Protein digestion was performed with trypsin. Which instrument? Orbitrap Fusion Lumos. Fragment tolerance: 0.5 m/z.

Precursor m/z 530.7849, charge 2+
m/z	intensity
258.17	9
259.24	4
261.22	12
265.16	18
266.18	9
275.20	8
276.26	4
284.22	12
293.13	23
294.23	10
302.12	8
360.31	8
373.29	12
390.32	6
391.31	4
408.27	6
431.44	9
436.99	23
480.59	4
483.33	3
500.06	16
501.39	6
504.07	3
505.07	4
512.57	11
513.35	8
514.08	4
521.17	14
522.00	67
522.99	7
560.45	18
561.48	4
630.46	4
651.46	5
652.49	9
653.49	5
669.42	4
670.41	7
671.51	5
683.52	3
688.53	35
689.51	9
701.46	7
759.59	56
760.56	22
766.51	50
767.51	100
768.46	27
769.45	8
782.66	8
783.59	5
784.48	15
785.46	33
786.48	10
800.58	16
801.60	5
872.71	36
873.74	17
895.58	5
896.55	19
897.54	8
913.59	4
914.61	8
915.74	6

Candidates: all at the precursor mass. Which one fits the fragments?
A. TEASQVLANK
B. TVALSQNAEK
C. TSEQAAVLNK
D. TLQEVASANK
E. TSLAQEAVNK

Option: E; peptide: TSLAQEAVNK. Series b and y, matched ions: 6 for A, 4 for B, 6 for C, 4 for D and 16 for E.

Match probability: 0.99
Peak assignments:
* 261.22 = y2 +NK
* 360.31 = y3 +V
* 431.44 = y4 +A
* 560.45 = y5 +E
* 688.53 = y6 +Q
* 759.59 = y7 +A
* 872.71 = y8 +L
* 436.99 = y8^2
* 480.59 = y9^2 +S
* 373.29 = b4
* 501.39 = b5 +Q
* 630.46 = b6 +E
* 701.46 = b7 +A
* 800.58 = b8 +V
* 914.61 = b9 +N
* 670.41 = y6-H2O
* 284.22 = b3-H2O
* 483.33 = b5-H2O
* 683.52 = b7-H2O
* 782.66 = b8-H2O
* 896.55 = b9-H2O
* 522.00 = p-H2O^2
* 561.48 = y5 M+1
* 689.51 = y6 M+1
* 760.56 = y7 M+1
* 801.60 = b8 M+1
* 873.74 = y8 M+1